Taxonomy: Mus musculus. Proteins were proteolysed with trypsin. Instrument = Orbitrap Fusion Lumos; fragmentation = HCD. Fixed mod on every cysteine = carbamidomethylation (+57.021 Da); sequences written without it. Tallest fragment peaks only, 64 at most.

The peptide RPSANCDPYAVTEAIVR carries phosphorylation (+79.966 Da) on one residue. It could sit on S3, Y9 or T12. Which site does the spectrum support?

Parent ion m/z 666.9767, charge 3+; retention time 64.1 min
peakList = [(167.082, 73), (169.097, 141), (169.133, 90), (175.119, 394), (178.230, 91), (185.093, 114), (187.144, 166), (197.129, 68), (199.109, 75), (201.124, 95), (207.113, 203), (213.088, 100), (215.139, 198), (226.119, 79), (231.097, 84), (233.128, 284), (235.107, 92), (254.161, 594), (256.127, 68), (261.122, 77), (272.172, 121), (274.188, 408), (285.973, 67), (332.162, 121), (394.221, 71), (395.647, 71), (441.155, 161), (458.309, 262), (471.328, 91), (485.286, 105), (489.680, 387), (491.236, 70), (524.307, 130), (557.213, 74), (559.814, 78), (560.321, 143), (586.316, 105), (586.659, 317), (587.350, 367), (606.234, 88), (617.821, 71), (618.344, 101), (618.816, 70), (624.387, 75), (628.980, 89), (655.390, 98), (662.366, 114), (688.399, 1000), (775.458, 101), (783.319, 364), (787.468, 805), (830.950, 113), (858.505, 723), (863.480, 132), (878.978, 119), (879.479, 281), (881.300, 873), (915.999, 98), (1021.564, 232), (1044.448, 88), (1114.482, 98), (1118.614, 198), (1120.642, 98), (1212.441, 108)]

b8++ at 489.680, b7 at 881.300 and y9 at 1021.564: consistent with S3, not with Y9. Fits S3, not T12: y6 at 688.399, y7 at 787.468 and b7 at 881.300. The site turns out to be S3: RPS[Phospho]ANCDPYAVTEAIVR.

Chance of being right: 99%
Interpreted peaks: 175.119 -> y1, 185.093 -> int(DP-CO), 201.124 -> int(VT), 207.113 -> int(YA-CO), 213.088 -> int(DP), 231.097 -> int(TE), 233.128 -> int(PY-CO), 235.107 -> int(YA), 254.161 -> b2, 261.122 -> int(PY), 274.188 -> y2, 332.162 -> int(PYA), 394.221 -> b4-H3PO4, 441.155 -> b7++, 458.309 -> y4, 489.680 -> b8++, 559.814 -> y10++, 587.350 -> y5, 606.234 -> b5, 688.399 -> y6, 783.319 -> b7-H3PO4, 787.468 -> y7, 858.505 -> y8, 881.300 -> b7, 1021.564 -> y9, 1114.482 -> b10-H3PO4, 1118.614 -> y10, 1212.441 -> b10